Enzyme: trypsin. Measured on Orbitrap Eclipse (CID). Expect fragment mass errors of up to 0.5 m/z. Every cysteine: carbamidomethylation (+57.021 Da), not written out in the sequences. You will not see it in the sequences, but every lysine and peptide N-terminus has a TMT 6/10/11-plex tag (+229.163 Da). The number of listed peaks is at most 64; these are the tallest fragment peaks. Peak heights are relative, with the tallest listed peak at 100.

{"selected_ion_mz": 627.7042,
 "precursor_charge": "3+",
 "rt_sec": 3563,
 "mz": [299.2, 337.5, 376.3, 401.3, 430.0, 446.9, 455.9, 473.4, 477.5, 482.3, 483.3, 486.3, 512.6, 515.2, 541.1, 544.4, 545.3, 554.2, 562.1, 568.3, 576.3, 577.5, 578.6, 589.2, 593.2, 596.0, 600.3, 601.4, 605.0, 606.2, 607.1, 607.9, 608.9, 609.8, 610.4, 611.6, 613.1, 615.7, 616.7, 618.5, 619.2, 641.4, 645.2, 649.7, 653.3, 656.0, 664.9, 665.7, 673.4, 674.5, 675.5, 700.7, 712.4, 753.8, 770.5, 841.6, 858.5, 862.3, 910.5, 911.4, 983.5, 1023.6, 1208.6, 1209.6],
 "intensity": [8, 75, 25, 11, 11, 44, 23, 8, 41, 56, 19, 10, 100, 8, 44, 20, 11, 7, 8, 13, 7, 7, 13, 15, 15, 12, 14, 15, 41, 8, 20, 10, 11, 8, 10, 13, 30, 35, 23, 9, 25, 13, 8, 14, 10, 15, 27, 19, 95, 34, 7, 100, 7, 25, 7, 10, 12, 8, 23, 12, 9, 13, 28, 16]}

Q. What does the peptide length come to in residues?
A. 13 residues long.

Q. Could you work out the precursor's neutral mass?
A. Take the m/z, subtract 1.00728, multiply what remains by 3, and you get 1880.091 Da.

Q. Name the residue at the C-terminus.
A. K, that is, lysine.

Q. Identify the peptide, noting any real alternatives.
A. WPQPTALGQPVTK
Match confidence: 99%

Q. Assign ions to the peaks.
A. 376.3 y1, 477.5 y2, 576.3 y3, 673.4 y4, 337.5 y4++, 401.3 y5++, 858.5 y6, 430.0 y6++, 486.3 y7++, 641.4 b3, 910.5 b6, 455.9 b6++, 1023.6 b7, 512.6 b7++, 541.1 b8++, 1208.6 b9, 605.0 b9++, 653.3 b10++, 753.8 b12++, 446.9 b6-H2O++, 596.0 b9-H2O++, 674.5 y4 M+1, 911.4 b6 M+1, 1209.6 b9 M+1

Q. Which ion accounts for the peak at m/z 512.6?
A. The signal at m/z 512.6 corresponds to b7++, namely the first 7 residues (WPQPTAL), charge 2+.

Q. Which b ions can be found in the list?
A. b3, b6, b7, b8, b9, b10 and b12.

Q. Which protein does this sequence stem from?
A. Leucine-rich repeat and WD repeat-containing protein 1 (LRWD1, Q8BUI3), residues 606 to 618.

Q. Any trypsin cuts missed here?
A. None.